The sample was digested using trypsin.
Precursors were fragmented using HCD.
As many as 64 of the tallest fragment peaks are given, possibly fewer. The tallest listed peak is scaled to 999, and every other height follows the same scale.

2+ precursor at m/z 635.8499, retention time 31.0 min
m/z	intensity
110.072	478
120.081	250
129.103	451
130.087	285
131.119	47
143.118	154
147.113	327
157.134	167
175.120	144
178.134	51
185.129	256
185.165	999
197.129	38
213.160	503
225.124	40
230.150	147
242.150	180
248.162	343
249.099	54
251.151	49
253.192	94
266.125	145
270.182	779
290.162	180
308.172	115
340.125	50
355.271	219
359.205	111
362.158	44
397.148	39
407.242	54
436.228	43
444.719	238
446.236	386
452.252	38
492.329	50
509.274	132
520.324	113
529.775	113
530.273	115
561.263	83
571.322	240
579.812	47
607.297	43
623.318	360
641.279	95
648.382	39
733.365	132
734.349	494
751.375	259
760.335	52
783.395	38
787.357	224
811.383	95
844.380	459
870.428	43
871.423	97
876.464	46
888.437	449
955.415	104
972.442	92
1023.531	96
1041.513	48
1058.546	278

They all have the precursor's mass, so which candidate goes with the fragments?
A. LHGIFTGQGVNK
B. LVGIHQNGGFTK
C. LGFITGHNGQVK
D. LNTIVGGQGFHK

Answer: B
Matching the b and y ions to the spectrum gives 3 for A, 16 for B, 1 for C and 1 for D.

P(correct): 99%
What each peak is: 110.07 immonium H | 120.08 immonium F | 129.10 y1-H2O | 130.09 y1-NH3 | 147.11 y1 | 185.17 a2 | 213.16 b2 | 230.15 y2-H2O | 248.16 y2 | 251.15 int IH | 266.13 int HQ | 270.18 b3 | 308.17 int GIH | 407.24 int VGIH | 444.72 y8²⁺ | 452.25 y4 | 492.33 a5 | 509.27 y5 | 520.32 b5 | 529.78 y10²⁺ | 530.27 y10²⁺ iso1 | 623.32 y6 | 648.38 b6 | 733.37 y7-H2O | 734.35 y7-NH3 | 751.38 y7 | 870.43 y8-H2O | 876.46 b9 | 888.44 y8 | 1023.53 b10 | 1041.51 y10-NH3 | 1058.55 y10